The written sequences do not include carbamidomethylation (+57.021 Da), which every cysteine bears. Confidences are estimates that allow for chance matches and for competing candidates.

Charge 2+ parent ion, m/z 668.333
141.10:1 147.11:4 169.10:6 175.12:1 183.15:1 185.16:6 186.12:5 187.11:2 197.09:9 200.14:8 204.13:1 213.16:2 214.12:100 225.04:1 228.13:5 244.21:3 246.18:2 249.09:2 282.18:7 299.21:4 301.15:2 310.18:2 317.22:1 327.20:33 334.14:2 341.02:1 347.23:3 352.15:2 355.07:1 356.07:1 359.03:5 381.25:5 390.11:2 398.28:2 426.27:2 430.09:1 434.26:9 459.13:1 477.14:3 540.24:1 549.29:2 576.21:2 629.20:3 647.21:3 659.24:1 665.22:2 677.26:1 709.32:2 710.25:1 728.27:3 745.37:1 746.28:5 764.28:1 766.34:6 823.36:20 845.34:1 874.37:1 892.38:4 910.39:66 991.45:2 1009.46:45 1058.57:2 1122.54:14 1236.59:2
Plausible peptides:
1. VNIVSGGCDSTVK (confidence 0.99)
Mods: only the fixed ones | Matched intensity: 84% | Cleavages seen: 12 of 12 | Taxon: Entamoeba histolytica | Order not fixed by the main ion series: none
Peak annotations:
147.11	y1+
169.10	VS-H2O internal
185.16	IV-CO internal
186.12	a2+
187.11	VS internal
197.09	b2-NH3+
200.14	NI-CO internal
213.16	IV internal
214.12	b2+
228.13	NI internal
246.18	y2+
299.21	a3+
301.15	VSGG internal
310.18	b3-NH3+
327.20	b3+
347.23	y3+
390.11	GGCD internal
398.28	a4+
426.27	b4+
434.26	y4+
549.29	y5+
709.32	y6+
766.34	y7+
823.36	y8+
892.38	y9-H2O+
910.39	y9+
991.45	y10-H2O+
1009.46	y10+
1122.54	y11+
1236.59	y12+

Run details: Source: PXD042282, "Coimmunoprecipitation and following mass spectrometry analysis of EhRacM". The material is from Entamoeba histolytica HM-1:IMSS. The protease used was trypsin. Recorded on Orbitrap Fusion Lumos.